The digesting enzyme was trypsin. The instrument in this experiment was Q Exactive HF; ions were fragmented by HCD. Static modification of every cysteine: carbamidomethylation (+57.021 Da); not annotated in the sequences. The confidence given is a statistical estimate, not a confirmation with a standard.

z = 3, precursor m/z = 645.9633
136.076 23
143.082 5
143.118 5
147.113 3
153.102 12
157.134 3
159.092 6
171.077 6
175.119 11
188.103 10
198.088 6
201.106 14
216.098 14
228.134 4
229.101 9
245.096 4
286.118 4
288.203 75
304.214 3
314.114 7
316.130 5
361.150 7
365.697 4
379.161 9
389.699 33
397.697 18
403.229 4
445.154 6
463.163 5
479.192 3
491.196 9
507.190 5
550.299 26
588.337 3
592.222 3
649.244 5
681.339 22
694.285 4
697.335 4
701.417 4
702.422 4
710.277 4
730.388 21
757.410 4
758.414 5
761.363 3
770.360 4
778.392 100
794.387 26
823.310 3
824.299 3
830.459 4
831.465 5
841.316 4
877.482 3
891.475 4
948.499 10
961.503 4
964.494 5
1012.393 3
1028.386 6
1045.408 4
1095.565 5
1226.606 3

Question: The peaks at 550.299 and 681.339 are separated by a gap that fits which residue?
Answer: The observed gap, 131.040, agrees with the residue mass of methionine (M), 131.040.

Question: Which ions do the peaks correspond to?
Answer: {"175.119": "y1", "288.203": "y2", "403.229": "y3", "550.299": "y4", "681.339": "y5", "778.392": "y6", "389.699": "y6^2", "891.475": "y7", "948.499": "y8", "1095.565": "y9", "216.098": "b2", "379.161": "b3", "694.285": "b5", "841.316": "b6", "1045.408": "b8", "761.363": "y6-17", "770.360": "y12-18^2", "198.088": "b2-18", "361.150": "b3-18", "823.310": "b6-18", "824.299": "b6-17", "1028.386": "b8-17", "188.103": "a2", "201.106": "internal-PM-28", "229.101": "internal-PM", "316.130": "internal-WE", "445.154": "internal-WEM(ox)-18", "463.163": "internal-WEM(ox)", "479.192": "internal-YWE", "491.196": "internal-PMFD", "136.076": "immonium Y", "159.092": "immonium W"}

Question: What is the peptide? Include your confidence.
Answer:
1) NTYWEM(ox)FGLPMFDLR [0.98]